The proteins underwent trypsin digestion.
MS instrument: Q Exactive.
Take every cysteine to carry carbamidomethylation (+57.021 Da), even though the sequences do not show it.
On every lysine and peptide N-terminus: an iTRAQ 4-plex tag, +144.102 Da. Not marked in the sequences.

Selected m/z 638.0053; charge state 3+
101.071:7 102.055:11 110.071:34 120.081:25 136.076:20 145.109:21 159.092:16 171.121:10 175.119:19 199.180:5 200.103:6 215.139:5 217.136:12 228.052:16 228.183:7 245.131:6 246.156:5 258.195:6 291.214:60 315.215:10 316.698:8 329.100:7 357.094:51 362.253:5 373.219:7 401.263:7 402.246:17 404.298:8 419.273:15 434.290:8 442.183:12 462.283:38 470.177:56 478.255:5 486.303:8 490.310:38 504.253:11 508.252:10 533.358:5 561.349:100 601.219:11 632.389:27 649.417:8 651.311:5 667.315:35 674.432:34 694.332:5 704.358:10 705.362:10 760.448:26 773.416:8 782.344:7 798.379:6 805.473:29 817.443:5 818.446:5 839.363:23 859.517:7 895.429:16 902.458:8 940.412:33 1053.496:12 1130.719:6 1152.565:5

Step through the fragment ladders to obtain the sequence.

Neutral precursor mass: 1910.994 Da, from m/z 638.0053 at charge 3+.

Starting from water plus a proton (19.018), the y series reads from the C-terminus:
y1 175.119: +156.101 = R
y? 504.253: +329.134 = a stretch of undetermined residues
y? 667.315: +163.062 = Y
y? 782.344: +115.029 = D
y? 839.363: +57.019 = G
y? 940.412: +101.049 = T
y? 1053.496: +113.084 = L/I
y? 1152.565: +99.069 = V
Subtracting the last y ion from MH+: 759.44 = a stretch of undetermined residues

b series, reading in from the N-terminus, initial value a proton (1.007):
b2 315.215: +314.208 = maybe A + V, or G + L/I, after taking off the terminal +144.10; order not shown
b3 462.283: +147.068 = F
b4 561.349: +99.066 = V
b5 632.389: +71.040 = A
b6 760.448: +128.059 = Q
b7 859.517: +99.069 = V

These singly charged ions give only part of the sequence: {314.208}FVAQVLTGDY{329.134}R. Any L could be I.

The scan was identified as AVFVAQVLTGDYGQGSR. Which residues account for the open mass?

314.208: [iTRAQ4plex]-AV, 314.208 by calculation
329.134: GQGS, 329.134 by calculation
The whole peptide comes to 1910.997 Da, against 1910.994 measured.

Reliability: confident
What each peak is: imm. Q (101.071), imm. F (120.081), imm. Y (136.076), whole tag (145.109), y1 (175.119), b2 (315.215), a3 (434.290), b3 (462.283), y5 (504.253), a4 (533.358), b4 (561.349), b5 (632.389), y6 (667.315), b6 (760.448), y7 (782.344), y8 (839.363), b7 (859.517), y9 (940.412), y10 (1053.496), y11 (1152.565)